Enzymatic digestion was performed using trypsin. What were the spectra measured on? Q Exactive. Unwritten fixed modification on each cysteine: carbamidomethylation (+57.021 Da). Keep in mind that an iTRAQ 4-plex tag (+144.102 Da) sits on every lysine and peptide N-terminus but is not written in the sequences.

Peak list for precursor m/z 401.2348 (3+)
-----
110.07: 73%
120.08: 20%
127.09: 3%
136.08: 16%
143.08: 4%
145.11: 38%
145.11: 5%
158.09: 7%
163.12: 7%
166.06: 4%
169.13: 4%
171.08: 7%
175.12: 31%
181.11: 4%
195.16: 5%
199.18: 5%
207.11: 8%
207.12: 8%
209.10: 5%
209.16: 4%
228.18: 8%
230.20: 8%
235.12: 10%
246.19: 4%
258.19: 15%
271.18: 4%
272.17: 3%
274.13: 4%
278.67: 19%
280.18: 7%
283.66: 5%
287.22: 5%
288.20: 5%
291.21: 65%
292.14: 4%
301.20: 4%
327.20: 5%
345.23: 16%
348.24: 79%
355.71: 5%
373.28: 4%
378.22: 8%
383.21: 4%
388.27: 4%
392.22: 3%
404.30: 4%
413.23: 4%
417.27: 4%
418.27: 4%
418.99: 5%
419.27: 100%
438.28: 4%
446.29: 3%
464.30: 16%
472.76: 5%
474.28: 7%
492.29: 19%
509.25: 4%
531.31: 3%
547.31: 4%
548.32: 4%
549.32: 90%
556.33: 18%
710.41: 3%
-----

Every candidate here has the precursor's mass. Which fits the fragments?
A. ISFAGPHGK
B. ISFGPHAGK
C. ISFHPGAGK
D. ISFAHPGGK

ISFGPHAGK, candidate B.

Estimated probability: 99%
Fragment ions:
mz,ion
110.07,H immonium
120.08,F immonium
145.11,whole tag
181.11,internal-HA-CO
207.12,internal-PH-CO
209.10,internal-HA
230.20,a1
235.12,internal-PH
258.19,b1
278.67,y4^2
291.21,y1
327.20,y5^2
345.23,b2
348.24,y2
355.71,y6^2
383.21,b6-H2O^2
392.22,b6^2
419.27,y3
464.30,a3
472.76,y8^2
474.28,b3-H2O
492.29,b3
531.31,b4-H2O
549.32,b4
556.33,y4
710.41,y6